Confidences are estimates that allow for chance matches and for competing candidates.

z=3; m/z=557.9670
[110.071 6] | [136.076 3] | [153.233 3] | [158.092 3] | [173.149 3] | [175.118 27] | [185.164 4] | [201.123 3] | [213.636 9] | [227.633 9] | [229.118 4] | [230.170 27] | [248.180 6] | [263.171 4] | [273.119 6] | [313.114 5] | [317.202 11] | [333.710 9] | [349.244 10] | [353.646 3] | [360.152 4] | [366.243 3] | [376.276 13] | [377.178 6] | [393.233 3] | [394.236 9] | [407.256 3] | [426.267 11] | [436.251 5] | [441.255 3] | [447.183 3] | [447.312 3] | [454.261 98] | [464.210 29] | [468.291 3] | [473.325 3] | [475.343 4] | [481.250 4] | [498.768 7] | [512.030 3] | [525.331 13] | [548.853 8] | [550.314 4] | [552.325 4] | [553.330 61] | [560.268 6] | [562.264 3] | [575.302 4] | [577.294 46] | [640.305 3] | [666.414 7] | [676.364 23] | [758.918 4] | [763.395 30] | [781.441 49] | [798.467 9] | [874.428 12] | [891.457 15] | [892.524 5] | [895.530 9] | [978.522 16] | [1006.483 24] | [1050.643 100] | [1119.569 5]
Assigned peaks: {"imm. H": 110.071, "y1-NH3": 158.092, "y1": 175.118, "internal LS": 201.123, "b2++": 227.633, "internal LD": 229.118, "tag ion": 230.170, "y2-NH3": 273.119, "b1": 317.202, "b4++": 333.710, "y3-NH3": 360.152, "y3": 377.178, "a2": 426.267, "b2-H2O": 436.251, "y4-NH3": 447.183, "b2": 454.261, "y4": 464.210, "b7++": 498.768, "a3": 525.331, "b3": 553.330, "y5-NH3": 560.268, "y5": 577.294, "b4": 666.414, "y6": 676.364, "y7": 763.395, "b5": 781.441, "y8-NH3": 874.428, "y8": 891.457, "b7-H2O": 978.522, "y9": 1006.483, "y10": 1119.569}
Possible peptides: {"(tmt)-SHVLDQSVLSSDR": "high, 99%"}
Modified residues: a TMT 6/10/11-plex tag on the N-terminus
Elemental formula: C67[13C]4H119N20[15N]O25
Calculated mass: 1670.8791 Da
Error: +0.1 ppm
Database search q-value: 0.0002
Protein match: Thymopoietin (TMPO, A0A8C0RPP2)
Location: 344-356
Organism: Canis lupus
Order taken from the database: S11-D12

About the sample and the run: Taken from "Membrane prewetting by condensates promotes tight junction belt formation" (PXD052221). Derived from Canis lupus familiaris. Conditions of this sample: strain: MDCK-II. The enzyme used for digestion was trypsin. Data were collected on Orbitrap Fusion Lumos.